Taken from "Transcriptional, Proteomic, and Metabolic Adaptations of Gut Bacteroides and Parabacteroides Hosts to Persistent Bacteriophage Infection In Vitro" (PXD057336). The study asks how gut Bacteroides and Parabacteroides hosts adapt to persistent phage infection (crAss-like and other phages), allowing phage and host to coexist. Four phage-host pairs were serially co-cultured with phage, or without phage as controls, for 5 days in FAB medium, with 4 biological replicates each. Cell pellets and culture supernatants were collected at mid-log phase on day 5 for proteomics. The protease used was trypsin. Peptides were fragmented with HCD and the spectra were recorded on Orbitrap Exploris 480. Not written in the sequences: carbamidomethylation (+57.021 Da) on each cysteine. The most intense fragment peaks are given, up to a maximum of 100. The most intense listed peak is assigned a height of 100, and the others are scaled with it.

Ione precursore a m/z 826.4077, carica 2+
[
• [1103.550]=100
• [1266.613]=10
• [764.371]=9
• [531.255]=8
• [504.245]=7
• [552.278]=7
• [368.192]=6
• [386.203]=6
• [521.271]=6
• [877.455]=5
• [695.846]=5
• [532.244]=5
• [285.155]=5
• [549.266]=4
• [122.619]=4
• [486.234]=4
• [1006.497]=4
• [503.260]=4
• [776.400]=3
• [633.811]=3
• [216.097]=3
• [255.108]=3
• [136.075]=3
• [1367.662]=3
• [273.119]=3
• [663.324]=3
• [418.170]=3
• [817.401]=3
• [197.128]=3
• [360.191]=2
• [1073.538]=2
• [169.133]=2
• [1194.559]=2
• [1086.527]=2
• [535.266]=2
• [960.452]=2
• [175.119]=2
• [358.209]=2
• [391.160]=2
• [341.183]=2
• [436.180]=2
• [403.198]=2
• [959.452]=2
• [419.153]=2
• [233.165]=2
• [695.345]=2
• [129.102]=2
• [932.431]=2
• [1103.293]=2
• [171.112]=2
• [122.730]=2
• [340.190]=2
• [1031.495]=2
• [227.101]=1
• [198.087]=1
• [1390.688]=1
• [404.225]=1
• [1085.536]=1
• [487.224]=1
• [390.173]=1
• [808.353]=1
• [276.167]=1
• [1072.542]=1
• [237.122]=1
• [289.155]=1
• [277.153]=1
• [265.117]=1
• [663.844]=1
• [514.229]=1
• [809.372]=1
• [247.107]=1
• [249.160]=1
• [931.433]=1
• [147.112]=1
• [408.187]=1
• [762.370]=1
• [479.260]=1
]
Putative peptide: LGNTYPEITQMQTR
Posterior probability: 0.99
PTMs: none; Chemical formula: C70H114N20O24S; Monoisotopic mass: 1650.8036 Da; Precursor mass error: -1.6 ppm; Backbone bonds with an ion: 12 of 13; Precursor neutral mass: 1650.801 Da; Order not shown by the fragments: L1-G2
Peak annotations: {"y1": 175.119, "y2": 276.167, "y3": 404.225, "y4": 535.266, "y5": 663.324, "y6": 764.371, "y7": 877.455, "y8": 1006.497, "y9": 1103.550, "y9^2+": 552.278, "y10": 1266.613, "y10^2+": 633.811, "y11": 1367.662, "b2": 171.112, "b3": 285.155, "b4": 386.203, "b5": 549.266, "y9-H2O": 1085.536, "y9-NH3": 1086.527, "b4-H2O": 368.192, "b5-H2O": 531.255, "b5-NH3": 532.244, "a4": 358.209, "a5": 521.271, "precursor-H2O^2+": 817.401, "int. NT-H2O": 198.087, "int. NT": 216.097, "int. PE": 227.101, "int. TY-CO": 237.122, "int. TY-H2O": 247.107, "int. GNT-H2O": 255.108, "int. TY": 265.117, "int. GNT": 273.119, "int. GNTY": 436.180, "Imm-Y": 136.075}